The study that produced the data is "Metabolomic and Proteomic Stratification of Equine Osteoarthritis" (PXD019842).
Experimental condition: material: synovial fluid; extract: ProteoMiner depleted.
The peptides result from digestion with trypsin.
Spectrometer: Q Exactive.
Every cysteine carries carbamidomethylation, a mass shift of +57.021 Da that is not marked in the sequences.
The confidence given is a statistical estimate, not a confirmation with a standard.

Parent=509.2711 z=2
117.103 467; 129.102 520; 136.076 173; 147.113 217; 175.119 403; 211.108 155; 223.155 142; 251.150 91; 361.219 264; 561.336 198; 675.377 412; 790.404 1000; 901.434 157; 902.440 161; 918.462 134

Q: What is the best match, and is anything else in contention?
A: VQDNSISVR, probability 0.99

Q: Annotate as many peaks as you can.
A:
y1+ +R	175.12
y3+ +SV	361.22
y5+ +SI	561.34
y6+ +N	675.38
y7+ +D	790.40
y8+ +Q	918.46
y8-NH3+	901.43
b2-NH3+	211.11
y8-NH3+ M+1	902.44

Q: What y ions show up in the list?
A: y1, y3, y5, y6, y7 and y8.

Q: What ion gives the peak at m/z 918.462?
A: The m/z 918.462 peak is y8+, meaning the last 8 residues (QDNSISVR), charge 1+.

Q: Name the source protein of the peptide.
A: Fibronectin (FN1, Q28377), residues 1644 to 1652.

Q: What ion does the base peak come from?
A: m/z 790.404 is identified as y7+, representing the last 7 residues (DNSISVR), charge 1+.